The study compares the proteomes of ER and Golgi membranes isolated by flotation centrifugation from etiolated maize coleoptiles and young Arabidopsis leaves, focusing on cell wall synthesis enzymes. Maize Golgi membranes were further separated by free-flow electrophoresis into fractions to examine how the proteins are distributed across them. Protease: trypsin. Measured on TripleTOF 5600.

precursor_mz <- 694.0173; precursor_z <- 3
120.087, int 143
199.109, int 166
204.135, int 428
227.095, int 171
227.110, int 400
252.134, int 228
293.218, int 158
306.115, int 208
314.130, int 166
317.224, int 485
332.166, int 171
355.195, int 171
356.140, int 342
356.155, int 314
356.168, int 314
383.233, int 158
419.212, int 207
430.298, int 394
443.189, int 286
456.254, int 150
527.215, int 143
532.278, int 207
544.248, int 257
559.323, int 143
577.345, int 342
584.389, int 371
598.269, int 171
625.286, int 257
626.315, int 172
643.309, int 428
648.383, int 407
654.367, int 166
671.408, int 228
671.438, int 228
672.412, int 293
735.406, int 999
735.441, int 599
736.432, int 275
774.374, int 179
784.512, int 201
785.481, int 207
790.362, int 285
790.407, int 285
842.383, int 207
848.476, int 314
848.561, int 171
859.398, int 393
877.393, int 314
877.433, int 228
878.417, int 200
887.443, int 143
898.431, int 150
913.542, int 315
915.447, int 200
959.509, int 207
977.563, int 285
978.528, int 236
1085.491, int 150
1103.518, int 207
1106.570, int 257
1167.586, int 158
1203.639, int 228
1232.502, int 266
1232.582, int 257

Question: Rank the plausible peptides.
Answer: DGENKVFSPEEISAM(ox)ILGK
Reliability: 0.99

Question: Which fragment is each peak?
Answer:
204.135: y_2
317.224: y_3
430.298: y_4
577.345: y_5
648.383: y_6
735.406: y_7
848.476: y_8
977.563: y_9
1106.570: y_10
1203.639: y_11
544.248: b_5
643.309: b_6
790.362: b_7
877.393: b_8
1103.518: b_10
1232.582: b_11
584.389: y_6-64
671.408: y_7-64
913.542: y_9-64
959.509: y_9-18
527.215: b_5-17
625.286: b_6-18
859.398: b_8-18
1085.491: b_10-18
306.115: internal SAM(ox)
332.166: internal FSP

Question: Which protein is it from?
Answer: Luminal-binding protein 2 (BIPE2, P24067, Zea mays), residues 138 to 156; number of other genes with the same peptide: 4.

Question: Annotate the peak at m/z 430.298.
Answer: m/z 430.298, ion y_4, the last 4 residues (ILGK), charge 1+.

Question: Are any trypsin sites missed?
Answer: Uncut after K5; total 1.